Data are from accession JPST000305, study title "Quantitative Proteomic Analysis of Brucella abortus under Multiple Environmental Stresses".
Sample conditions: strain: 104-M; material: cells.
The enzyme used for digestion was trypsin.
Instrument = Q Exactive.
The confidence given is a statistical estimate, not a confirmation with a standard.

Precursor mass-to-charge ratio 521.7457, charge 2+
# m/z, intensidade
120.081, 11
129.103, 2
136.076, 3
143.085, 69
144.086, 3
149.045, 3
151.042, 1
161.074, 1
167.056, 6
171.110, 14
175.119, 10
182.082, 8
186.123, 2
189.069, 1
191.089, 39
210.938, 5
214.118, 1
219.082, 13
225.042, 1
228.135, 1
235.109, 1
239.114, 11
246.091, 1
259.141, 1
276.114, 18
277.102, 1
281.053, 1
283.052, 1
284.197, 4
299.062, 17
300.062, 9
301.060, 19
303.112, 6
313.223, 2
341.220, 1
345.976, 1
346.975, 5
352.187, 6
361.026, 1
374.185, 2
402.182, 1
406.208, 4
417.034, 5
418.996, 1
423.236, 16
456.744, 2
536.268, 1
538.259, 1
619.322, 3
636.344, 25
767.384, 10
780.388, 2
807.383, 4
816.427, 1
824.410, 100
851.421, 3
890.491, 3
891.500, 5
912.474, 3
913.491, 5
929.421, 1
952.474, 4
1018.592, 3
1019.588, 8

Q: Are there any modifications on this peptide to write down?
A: No reportable modification.

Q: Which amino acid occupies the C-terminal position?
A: R, arginine.

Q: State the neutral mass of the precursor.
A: Using (m/z − 1.00728) × 2, the mass is 1041.477 Da.

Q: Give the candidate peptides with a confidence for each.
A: SMGMNVFTR, 99%

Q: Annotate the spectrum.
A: 120.081 imm(F); 175.119 y1; 219.082 b2; 259.141 y2-NH3; 303.112 int GMN; 402.182 int GMNV; 406.208 y3-NH3; 423.236 y3; 619.322 y5-NH3; 636.344 y5; 767.384 y6; 807.383 y7-NH3; 824.410 y7

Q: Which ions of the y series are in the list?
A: y1, y3, y5, y6 and y7.

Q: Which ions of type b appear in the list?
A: b2.

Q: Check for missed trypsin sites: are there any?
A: None present.

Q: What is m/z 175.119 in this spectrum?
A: The ion observed at m/z 175.119 is y1. It represents the last residue (R), charge 1+.